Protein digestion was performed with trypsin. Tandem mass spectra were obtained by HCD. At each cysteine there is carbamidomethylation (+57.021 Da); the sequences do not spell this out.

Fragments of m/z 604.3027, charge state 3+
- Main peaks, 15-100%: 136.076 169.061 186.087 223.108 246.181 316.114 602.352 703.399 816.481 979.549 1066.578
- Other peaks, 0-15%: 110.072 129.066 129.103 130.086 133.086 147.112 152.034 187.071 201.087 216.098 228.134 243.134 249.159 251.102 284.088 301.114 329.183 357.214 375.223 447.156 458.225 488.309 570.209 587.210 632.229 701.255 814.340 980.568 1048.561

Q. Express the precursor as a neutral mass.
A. 1809.886 Da = 3 × (m/z − 1.00728).

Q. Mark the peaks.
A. 129.103 -> y(1)-18 | 130.086 -> y(1)-17 | 136.076 -> imm Y | 147.112 -> y(1) | 169.061 -> b(2)-17 | 186.087 -> b(2) | 187.071 -> int(DA) | 201.087 -> int(AE) | 216.098 -> int(TN) | 223.108 -> int(SY-28) | 228.134 -> int(NL) | 243.134 -> int(LE) | 246.181 -> y(2) | 251.102 -> int(SY) | 284.088 -> b(3)-17 | 301.114 -> b(3) | 316.114 -> int(DAE) | 329.183 -> int(LTN) | 357.214 -> y(3)-18 | 375.223 -> y(3) | 447.156 -> int(DAEM) | 458.225 -> int(TNLE) | 488.309 -> y(4) | 602.352 -> y(5) | 632.229 -> b(6) | 703.399 -> y(6) | 814.340 -> b(8)-18 | 816.481 -> y(7) | 979.549 -> y(8) | 1048.561 -> y(9)-18 | 1066.578 -> y(9)

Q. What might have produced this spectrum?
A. GQDAEMLSYLTNLEVK
Assignment confidence: very strong, 99%

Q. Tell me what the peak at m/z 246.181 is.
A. m/z 246.181 represents y(2), namely the last 2 residues (VK), charge 1+.